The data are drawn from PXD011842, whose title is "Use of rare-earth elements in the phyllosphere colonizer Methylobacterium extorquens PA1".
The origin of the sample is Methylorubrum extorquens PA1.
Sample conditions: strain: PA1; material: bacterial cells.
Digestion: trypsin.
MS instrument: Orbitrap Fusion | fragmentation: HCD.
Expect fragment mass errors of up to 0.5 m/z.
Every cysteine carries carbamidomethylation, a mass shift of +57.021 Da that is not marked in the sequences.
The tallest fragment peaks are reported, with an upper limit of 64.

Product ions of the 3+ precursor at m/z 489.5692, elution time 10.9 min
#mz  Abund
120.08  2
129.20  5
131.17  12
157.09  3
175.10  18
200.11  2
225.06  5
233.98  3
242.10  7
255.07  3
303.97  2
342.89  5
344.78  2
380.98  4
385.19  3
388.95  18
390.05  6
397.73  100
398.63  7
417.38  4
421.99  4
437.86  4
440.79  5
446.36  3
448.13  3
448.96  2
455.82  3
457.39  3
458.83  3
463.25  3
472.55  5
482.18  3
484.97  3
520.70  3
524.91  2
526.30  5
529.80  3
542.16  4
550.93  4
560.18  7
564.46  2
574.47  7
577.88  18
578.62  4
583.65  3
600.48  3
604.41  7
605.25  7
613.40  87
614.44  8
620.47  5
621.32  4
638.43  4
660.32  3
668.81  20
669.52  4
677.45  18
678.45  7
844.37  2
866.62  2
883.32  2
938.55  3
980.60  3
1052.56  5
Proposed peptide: IQANMDPNHRDR
Posterior probability: 95%
Modifications: none; Molecular formula: C58H95N23O20S; Calculated mass: 1465.6844 Da; Error: +0.9 ppm; Explained intensity: 53%; Bond coverage: 6 of 11; From protein: Peptide chain release factor 3 (prfC, A0A1S1P0P6); Location: 308-319; Organism: Methylorubrum extorquens; Precursor neutral mass: 1465.686 Da
Assigned peaks:
y6 2+: 397.73
y10 2+: 613.40
y1: 175.10
y6-H2O 2+: 388.95
y11 2+: 677.45
y9 2+: 577.88
b2: 242.10
y8 2+: 520.70